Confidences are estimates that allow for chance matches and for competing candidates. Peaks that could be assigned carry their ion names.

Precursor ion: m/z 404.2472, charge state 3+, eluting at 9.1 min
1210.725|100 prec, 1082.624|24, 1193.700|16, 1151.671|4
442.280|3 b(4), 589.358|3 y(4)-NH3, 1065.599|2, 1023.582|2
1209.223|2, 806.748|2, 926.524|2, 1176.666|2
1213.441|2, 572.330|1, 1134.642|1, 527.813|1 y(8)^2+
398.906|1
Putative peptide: RLTAYFRRK
Confidence in the match: 0.90
PTMs: none | Molecular formula: C55H91N19O12 | Theoretical neutral mass: 1209.7095 Da | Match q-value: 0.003 | Source protein: ATP-binding cassette sub-family C member 5 (ABCC5, O15440) | Neutral mass: 1209.720 Da | Residues the ladder does not order: L2-A4, Y5-K9

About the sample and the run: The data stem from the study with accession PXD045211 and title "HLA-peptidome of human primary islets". The specimen is from Homo sapiens. Sample details: material: pancreatic islets; clinical group: non-diabetic donor; treatment: none (untreated); extract: HLA class I-bound peptides (W6/32 immunoprecipitation). Protease digestion: not performed. MS/MS acquired on timsTOF SCP.